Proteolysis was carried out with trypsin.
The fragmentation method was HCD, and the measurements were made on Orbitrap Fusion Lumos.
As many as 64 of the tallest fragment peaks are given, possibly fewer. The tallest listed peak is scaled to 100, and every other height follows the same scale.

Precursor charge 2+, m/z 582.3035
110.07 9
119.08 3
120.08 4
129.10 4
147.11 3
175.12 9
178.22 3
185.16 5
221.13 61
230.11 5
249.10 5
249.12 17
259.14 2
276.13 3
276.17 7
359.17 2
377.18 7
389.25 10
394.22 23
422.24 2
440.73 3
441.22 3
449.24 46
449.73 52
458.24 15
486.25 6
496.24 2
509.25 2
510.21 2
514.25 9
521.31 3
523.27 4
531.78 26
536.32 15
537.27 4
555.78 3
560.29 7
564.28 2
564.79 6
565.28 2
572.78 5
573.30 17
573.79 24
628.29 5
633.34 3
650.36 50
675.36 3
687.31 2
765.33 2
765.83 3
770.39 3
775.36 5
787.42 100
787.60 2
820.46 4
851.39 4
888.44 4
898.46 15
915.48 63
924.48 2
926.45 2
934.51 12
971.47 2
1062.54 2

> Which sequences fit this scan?
TFQHNFLTR
Estimated confidence: very high
Could also be: nothing close

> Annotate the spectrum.
immonium H = 110.07; immonium F = 120.08; y1 = 175.12; a2 = 221.13; b2 = 249.12; y2-NH3 = 259.14; internal FQ = 276.13; y2 = 276.17; b3-H2O = 359.17; b3 = 377.18; y3 = 389.25; y6++ = 394.22; y7-H2O++ = 449.24; y7-NH3++ = 449.73; y7++ = 458.24; y8++ = 531.78; y4 = 536.32; prec-H2O++ = 573.30; prec-NH3++ = 573.79; b5 = 628.29; y5-NH3 = 633.34; y5 = 650.36; y6-NH3 = 770.39; b6 = 775.36; y6 = 787.42; b7 = 888.44; y7-NH3 = 898.46; y7 = 915.48; b8-H2O = 971.47; y8 = 1062.54

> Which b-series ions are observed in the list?
b2, b3, b5, b6 and b7.

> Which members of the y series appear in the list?
y1, y2, y3, y4, y5, y6, y7 and y8.